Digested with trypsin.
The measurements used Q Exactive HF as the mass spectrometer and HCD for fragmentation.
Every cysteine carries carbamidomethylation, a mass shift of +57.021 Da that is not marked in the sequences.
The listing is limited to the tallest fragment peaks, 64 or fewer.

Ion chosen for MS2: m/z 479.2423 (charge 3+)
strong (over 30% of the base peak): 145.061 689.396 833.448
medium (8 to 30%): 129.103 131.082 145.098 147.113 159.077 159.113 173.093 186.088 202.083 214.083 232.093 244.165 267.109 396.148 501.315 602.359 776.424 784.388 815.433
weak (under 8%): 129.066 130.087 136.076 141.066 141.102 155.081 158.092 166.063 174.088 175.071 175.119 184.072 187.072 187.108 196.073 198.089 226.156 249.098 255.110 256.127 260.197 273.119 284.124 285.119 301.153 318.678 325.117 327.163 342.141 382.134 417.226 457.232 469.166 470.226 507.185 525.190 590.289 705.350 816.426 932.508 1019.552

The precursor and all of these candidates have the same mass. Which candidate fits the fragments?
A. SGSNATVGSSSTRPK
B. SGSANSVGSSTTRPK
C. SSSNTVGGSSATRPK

B fits best. Looking at matched b and y ions, we get 6 for A, 12 for B and 4 for C.

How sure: near certain, 99%
Peak assignments: 129.103 = y1-18, 130.087 = y1-17, 131.082 = internal-SA-28, 141.066 = internal-SA-18, 145.061 = b2, 147.113 = y1, 158.092 = internal-AN-28, 159.077 = internal-SA, 159.113 = internal-SV-28, 174.088 = internal-NS-28, 175.071 = internal-SS, 184.072 = internal-NS-18, 186.088 = internal-AN, 187.108 = internal-SV, 202.083 = internal-NS, 214.083 = b3-18, 226.156 = y2-18, 232.093 = b3, 244.165 = y2, 255.110 = internal-SAN-18, 273.119 = internal-SAN, 285.119 = b4-18, 301.153 = internal-NSV, 417.226 = y8^2, 501.315 = y4, 602.359 = y5, 689.396 = y6, 776.424 = y7, 815.433 = y8-18, 816.426 = y8-17, 833.448 = y8, 932.508 = y9, 1019.552 = y10